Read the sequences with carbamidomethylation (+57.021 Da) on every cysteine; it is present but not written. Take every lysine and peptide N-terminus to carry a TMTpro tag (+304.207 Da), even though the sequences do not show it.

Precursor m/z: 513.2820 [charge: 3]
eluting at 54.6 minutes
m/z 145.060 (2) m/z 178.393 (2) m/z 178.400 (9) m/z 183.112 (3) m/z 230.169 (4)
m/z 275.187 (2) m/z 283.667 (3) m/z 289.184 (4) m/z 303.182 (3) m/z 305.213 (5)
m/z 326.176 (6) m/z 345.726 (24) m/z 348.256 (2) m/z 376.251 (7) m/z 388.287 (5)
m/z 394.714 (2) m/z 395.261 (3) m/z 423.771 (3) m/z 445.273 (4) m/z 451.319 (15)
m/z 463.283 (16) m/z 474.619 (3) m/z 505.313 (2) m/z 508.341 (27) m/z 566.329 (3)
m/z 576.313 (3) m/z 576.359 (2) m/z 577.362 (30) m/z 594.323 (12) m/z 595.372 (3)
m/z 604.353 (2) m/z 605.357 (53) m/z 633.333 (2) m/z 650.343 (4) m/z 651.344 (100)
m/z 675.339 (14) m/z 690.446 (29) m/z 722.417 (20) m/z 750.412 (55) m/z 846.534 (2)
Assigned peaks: y_1 (451.319) | y_2 (508.341) | y_3 (675.339) | y_4^2+ (394.714) | b_1 (376.251) | b_2 (463.283) | b_3 (594.323) | b_4 (651.344) | b_5 (750.412) | y_3-H3PO4 (577.362) | y_3-H3PO4^2+ (289.184) | y_4-H3PO4 (690.446) | y_4-H3PO4^2+ (345.726) | y_5-H3PO4^2+ (395.261) | y_6-H3PO4 (846.534) | y_6-H3PO4^2+ (423.771) | b_2-H2O (445.273) | b_3-H2O (576.313) | b_4-H2O (633.333) | a_1 (348.256) | a_3 (566.329) | a_5 (722.417) | intact tag (305.213)
Candidate sequences: {"ASMGVLS[Phospho]GK": "99%"}
Modified residues: phosphorylation on S7 | Calculated mass: 1536.8232 Da | Precursor error: +0.6 ppm | Source protein: TP53-binding protein 1 (TP53BP1, Q12888) | Location: 1659-1667 | Taxon: Homo sapiens | Measured neutral mass: 1536.824 Da | Residues whose order the peaks leave open: none

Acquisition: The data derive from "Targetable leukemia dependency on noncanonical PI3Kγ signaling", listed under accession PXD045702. Sampled organism(s): Homo sapiens. Recorded for this sample: extract: phosphopeptide enrichment (Fe-NTA). Proteolytic enzyme: trypsin. The instrument in this experiment was Orbitrap Fusion Lumos; ions were fragmented by HCD.